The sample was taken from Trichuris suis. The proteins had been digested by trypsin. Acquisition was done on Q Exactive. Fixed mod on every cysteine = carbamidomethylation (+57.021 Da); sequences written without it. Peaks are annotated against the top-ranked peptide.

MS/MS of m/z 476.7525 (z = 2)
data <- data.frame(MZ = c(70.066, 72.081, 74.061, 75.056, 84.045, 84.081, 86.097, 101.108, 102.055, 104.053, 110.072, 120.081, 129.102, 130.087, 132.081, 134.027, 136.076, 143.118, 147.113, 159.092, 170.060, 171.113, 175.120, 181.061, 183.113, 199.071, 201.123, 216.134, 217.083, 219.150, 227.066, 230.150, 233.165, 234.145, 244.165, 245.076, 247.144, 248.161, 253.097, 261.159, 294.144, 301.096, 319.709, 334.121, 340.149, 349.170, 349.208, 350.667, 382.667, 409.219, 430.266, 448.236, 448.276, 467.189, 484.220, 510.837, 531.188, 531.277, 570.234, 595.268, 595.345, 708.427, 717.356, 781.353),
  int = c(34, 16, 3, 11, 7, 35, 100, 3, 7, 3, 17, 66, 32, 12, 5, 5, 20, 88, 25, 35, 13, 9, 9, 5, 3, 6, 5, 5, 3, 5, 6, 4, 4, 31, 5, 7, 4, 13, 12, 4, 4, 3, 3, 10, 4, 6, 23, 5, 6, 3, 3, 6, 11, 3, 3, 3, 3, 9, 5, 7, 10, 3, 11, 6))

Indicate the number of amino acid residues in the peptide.
Residues: 8.

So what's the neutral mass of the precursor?
The m/z less the proton mass (1.00728), all multiplied by 2, is 951.490 Da.

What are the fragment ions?
147.113 = y1 | 248.161 = y2 | 349.208 = y3 | 448.276 = y4 | 595.345 = y5 | 708.427 = y6 | 245.076 = b2 | 129.102 = y1-18 | 130.087 = y1-17 | 230.150 = y2-18 | 430.266 = y4-18 | 227.066 = b2-18 | 340.149 = b3-18 | 102.055 = a1 | 217.083 = a2 | 72.081 = immonium V | 74.061 = immonium T | 84.045 = immonium E-18 | 84.081 = immonium K-17 | 86.097 = immonium L/I | 101.108 = immonium K | 120.081 = immonium F

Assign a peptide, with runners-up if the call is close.
EDLFVTTK
Confidence: almost certain, 99%
Close rivals: none found

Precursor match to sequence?
Calc. m/z 476.7529, error -0.9 ppm.

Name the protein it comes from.
NADP-dependent oxidoreductase domain-containing protein (M514_01386, A0A085NRV4), residues 749 to 756; it is shared, with other genes numbering 1.

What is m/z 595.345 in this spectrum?
Peak at m/z 595.345, assigned y5: the last 5 residues (FVTTK), charge 1+.

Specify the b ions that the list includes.
b2.